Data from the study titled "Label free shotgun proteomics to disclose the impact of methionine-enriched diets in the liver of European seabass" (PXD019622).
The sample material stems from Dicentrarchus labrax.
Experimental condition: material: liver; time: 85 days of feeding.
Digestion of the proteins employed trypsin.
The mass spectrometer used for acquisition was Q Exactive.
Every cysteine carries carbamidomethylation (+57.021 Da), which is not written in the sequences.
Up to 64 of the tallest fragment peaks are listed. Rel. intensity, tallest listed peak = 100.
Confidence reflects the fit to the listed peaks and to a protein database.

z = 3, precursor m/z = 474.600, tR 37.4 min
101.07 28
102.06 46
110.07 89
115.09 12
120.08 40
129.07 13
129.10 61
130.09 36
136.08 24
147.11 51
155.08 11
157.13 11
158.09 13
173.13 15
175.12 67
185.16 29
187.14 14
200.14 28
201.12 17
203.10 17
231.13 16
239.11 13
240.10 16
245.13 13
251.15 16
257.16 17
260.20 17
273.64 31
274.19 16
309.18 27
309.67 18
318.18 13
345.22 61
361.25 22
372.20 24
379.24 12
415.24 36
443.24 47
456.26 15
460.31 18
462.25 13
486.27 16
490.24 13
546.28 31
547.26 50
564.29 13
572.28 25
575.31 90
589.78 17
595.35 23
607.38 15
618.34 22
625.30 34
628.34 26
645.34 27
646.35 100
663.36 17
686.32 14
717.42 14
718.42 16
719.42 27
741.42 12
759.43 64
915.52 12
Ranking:
1. QQLHGVLATEAVR: confident, 99%
Formula: C61H104N20O19 | Bonds covered: 8 of 12 | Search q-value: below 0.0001 | Precursor neutral mass: 1420.778 Da
Peak annotations: a1 (101.07); Imm-E (102.06); Imm-H (110.07); y1-NH3 (158.09); y1 (175.12); b2-H2O (239.11); b2-NH3 (240.10); b4-H2O++ (245.13); internal-LH (251.15); y2-NH3 (257.16); b5-H2O++ (273.64); y2 (274.19); y3 (345.22); b8-H2O++ (415.24); y4-H2O (456.26); b4-NH3 (490.24); b5-H2O (546.28); b5-NH3 (547.26); b5 (564.29); y5 (575.31); y6-H2O (628.34); b6-H2O (645.34); y6 (646.35); b6 (663.36); y7-H2O (741.42); y7 (759.43); y9 (915.52)